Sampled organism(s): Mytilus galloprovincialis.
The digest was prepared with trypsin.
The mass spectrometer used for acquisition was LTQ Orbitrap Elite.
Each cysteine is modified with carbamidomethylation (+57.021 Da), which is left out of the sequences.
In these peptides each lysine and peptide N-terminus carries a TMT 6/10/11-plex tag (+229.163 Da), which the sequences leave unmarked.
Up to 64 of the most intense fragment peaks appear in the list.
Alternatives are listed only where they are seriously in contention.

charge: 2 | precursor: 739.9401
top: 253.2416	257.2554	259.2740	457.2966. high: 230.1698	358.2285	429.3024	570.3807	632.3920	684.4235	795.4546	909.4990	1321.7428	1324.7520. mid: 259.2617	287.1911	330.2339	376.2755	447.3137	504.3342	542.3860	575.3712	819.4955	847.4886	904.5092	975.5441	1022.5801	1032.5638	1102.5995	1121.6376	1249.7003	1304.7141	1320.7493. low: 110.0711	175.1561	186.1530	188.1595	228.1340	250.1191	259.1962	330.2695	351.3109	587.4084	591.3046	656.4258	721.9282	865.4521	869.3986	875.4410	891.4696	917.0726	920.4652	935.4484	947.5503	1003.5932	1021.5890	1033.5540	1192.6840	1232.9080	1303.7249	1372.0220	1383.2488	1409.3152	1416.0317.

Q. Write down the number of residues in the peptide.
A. The peptide is 11 residues long.

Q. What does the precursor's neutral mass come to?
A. 1477.866 Da, the result of (m/z minus 1.00728) times 2.

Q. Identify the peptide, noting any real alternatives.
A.
- GAVINYGAGAK (99%)

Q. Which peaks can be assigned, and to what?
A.
| m/z | ion |
|---|---|
| 228.1340 | int IN |
| 230.1698 | whole tag |
| 259.1962 | a1 |
| 287.1911 | b1 |
| 330.2339 | a2 |
| 358.2285 | b2 |
| 376.2755 | y1 |
| 429.3024 | a3 |
| 447.3137 | y2 |
| 457.2966 | b3 |
| 504.3342 | y3 |
| 542.3860 | a4 |
| 570.3807 | b4 |
| 575.3712 | y4 |
| 632.3920 | y5 |
| 656.4258 | a5 |
| 684.4235 | b5 |
| 795.4546 | y6 |
| 819.4955 | a6 |
| 847.4886 | b6 |
| 904.5092 | b7 |
| 909.4990 | y7 |
| 947.5503 | a8 |
| 975.5441 | b8 |
| 1022.5801 | y8 |
| 1032.5638 | b9 |
| 1192.6840 | y10 |